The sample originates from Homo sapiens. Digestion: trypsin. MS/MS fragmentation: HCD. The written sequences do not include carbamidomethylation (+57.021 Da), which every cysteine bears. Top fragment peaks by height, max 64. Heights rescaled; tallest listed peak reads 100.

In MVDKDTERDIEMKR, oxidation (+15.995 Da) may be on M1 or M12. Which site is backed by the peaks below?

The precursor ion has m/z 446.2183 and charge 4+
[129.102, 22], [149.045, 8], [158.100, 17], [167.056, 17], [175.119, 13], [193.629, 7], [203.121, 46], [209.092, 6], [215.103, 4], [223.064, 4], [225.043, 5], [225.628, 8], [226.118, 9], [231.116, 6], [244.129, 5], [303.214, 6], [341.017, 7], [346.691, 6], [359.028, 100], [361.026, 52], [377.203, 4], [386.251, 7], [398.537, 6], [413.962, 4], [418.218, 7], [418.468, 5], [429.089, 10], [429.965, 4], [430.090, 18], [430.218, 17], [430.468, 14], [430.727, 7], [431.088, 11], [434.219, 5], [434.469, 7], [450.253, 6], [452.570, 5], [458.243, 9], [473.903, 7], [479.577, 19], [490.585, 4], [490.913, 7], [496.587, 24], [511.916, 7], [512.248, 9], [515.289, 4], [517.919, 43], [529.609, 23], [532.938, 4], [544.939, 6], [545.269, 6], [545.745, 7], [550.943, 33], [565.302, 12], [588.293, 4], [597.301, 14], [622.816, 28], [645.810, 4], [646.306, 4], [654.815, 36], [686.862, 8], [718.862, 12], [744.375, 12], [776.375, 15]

It sits on M12: MVDKDTERDIEM[+15.9949]KR. Evidence: y12³⁺ at 517.919, y13³⁺ at 550.943 and y10²⁺ at 654.815. Fits M12. Does not fit M1.

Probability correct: 99%
Peak identities: {"a2": 203.121, "y12³⁺": 517.919, "y10²⁺": 654.815, "y13³⁺": 550.943, "y10-CH4SO²⁺": 622.816, "y11³⁺": 479.577, "p-CH4SO⁴⁺": 430.218, "y12²⁺": 776.375, "p-CH4SO⁴⁺ isotope": 430.468, "y9²⁺": 597.301, "y1": 175.119, "y12-CH4SO²⁺": 744.375, "y11²⁺": 718.862, "y9-CH4SO²⁺": 565.302, "y3²⁺": 225.628, "y11-CH4SO²⁺": 686.862, "b9²⁺": 545.745, "y3-CH4SO²⁺": 193.629, "y3-CH4SO": 386.251, "y9³⁺": 398.537, "b2": 231.116, "y5²⁺": 346.691, "y3": 450.253, "y2": 303.214, "y10-NH3²⁺": 646.306, "y9-H2O²⁺": 588.293, "y10-H2O²⁺": 645.810}